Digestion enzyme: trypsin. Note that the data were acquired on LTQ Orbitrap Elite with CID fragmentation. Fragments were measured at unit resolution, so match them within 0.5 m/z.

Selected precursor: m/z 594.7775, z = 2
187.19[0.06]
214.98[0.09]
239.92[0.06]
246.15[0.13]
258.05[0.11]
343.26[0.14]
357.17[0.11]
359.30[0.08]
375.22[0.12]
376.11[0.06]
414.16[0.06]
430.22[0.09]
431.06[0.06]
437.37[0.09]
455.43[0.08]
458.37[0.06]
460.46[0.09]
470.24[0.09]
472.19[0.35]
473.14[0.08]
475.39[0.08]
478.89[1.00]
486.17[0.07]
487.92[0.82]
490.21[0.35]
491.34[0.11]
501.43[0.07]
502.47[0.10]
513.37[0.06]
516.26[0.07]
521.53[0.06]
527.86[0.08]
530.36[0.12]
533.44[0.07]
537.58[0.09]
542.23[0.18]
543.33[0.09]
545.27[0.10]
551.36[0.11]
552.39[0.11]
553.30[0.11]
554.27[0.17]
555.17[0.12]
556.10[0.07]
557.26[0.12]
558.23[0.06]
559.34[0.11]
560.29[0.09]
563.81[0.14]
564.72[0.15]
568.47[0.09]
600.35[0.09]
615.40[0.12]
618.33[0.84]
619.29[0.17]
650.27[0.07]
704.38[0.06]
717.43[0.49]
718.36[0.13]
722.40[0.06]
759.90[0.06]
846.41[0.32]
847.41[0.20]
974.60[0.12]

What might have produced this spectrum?
DVQEVQDEAR
Conf.: 0.99
Other contenders: -

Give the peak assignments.
a2 at 187.19 | b2 at 214.98 | y2 at 246.15 | b3 at 343.26 | y3-H2O at 357.17 | y6 2+ at 359.30 | y3 at 375.22 | b4 at 472.19 | b4 isotope at 473.14 | y8-H2O 2+ at 478.89 | y8 2+ at 487.92 | y4 at 490.21 | y4 isotope at 491.34 | y9 2+ at 537.58 | b5-NH3 at 554.27 | y5 at 618.33 | y5 isotope at 619.29 | y6 at 717.43 | y6 isotope at 718.36 | y7 at 846.41 | y7 isotope at 847.41 | y8 at 974.60

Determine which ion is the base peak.
m/z 478.89 is due to y8-H2O 2+, that is, the last 8 residues (QEVQDEAR), charge 2+ after loss of water.

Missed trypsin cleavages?
No, none.

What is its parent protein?
Trehalose 6-phosphate phosphatase (CFC21_094170, A0A9R1LMJ9, Triticum aestivum), residues 376 to 385; it is shared, with other genes numbering 3.